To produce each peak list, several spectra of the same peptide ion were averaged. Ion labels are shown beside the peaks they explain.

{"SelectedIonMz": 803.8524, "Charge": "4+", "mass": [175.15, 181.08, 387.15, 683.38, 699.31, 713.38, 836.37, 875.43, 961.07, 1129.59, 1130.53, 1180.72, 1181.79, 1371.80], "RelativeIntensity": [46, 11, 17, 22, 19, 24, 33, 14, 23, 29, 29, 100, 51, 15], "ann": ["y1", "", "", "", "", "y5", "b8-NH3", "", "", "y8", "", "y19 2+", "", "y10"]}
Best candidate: HQC[+57.0215]SPAATPYGSPQC[+57.0215]QALQ[+0.9840]QQC[+57.0215]C[+57.0215]HQIR (confidence 15%); or HQC[+57.0215]SPAATPYGSPQC[+57.0215]QALQQQ[+0.9840]C[+57.0215]C[+57.0215]HQIR (confidence 10%); or HQC[+57.0215]SPAATPYGSPQC[+57.0215]QALQQ[+0.9840]QC[+57.0215]C[+57.0215]HQIR (confidence 10%); or HQC[+57.0215]SPAATPYGSPQC[+57.0215]Q[+0.9840]ALQQQC[+57.0215]C[+57.0215]HQIR (confidence 5%)
Localization is not certain.

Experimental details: In terms of species, the sample is from Zea mays. Fragmentation type: HCD. MS2 resolution: low (0.5 m/z tolerance).